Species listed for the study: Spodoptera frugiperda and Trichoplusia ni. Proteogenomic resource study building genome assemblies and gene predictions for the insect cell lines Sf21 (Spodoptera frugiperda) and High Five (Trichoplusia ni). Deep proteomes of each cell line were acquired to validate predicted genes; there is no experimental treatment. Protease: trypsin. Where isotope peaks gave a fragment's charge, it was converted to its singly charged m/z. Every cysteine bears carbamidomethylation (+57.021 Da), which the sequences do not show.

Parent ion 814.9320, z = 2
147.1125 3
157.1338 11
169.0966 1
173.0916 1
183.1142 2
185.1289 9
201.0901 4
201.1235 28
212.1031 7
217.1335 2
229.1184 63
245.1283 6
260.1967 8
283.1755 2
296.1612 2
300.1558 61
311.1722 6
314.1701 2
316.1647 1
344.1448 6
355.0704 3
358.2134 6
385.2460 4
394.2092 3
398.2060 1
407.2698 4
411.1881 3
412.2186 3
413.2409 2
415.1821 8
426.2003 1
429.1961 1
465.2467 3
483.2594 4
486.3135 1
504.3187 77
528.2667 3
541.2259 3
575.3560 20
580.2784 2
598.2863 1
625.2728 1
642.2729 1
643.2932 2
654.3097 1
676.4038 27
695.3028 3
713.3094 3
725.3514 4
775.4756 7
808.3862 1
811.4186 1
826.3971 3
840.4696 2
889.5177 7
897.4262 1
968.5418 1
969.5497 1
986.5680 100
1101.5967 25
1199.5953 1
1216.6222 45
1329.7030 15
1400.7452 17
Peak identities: {"y(1)": 147.1125, "y(2)": 260.1967, "y(3)": 407.2698, "y(4)": 504.3187, "y(5)": 575.3560, "y(6)": 676.4038, "y(7)": 775.4756, "y(8)": 889.5177, "y(9)": 986.5680, "y(10)": 1101.5967, "y(11)": 1216.6222, "y(12)": 1329.7030, "y(13)": 1400.7452, "b(2)": 229.1184, "b(3)": 300.1558, "b(4)": 413.2409, "b(5)": 528.2667, "b(6)": 643.2932, "y(9)-NH3": 969.5497, "y(11)-NH3": 1199.5953, "a(2)": 201.1235, "a(4)": 385.2460, "AL-CO internal": 157.1338, "AP internal": 169.0966, "TA internal": 173.0916, "AL internal": 185.1289, "PN internal": 212.1031, "PF-CO internal": 217.1335, "PF internal": 245.1283, "EAL-H2O internal": 296.1612, "PNV internal": 311.1722, "EAL internal": 314.1701, "APF internal": 316.1647, "LDD internal": 344.1448, "PFL internal": 358.2134, "PNVT internal": 412.2186, "ALDD internal": 415.1821, "DPNV internal": 426.2003, "EALD internal": 429.1961, "PNVTA internal": 483.2594}
Ranked matches:
1. VEALDDPNVTAPFLK (prob. 99%)
Modifications: none
Theoretical neutral mass: 1627.8457 Da
Explained intensity: 92%
Cleavages seen: 13 of 14
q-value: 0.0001
Source protein: Calpain-7-like isoform X1 (LOC113498687, A0A7E5W1U8)
Position in protein: 727-741
Neutral mass: 1627.849 Da
Stretches of unproven order: V1-E2